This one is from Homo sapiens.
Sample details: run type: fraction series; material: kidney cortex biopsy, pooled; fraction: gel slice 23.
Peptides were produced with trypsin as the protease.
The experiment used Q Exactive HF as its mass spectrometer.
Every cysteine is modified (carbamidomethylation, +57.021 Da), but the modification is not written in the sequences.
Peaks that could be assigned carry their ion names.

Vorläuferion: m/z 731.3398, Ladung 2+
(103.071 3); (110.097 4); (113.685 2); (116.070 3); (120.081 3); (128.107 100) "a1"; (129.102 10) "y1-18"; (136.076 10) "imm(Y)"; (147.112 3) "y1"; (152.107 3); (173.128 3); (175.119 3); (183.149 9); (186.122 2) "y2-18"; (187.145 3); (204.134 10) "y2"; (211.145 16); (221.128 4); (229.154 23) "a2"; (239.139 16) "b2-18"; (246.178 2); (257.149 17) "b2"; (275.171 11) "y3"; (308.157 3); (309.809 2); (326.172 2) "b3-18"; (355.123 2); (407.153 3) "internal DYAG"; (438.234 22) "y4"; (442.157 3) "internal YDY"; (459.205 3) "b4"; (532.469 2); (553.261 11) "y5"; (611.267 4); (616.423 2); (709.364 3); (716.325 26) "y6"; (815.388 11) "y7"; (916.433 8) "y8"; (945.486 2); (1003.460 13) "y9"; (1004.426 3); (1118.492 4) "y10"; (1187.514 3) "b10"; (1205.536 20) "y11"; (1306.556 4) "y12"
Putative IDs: {"(ac)-LTSDSTVYDYAGK": "80%", "something else": "20%"}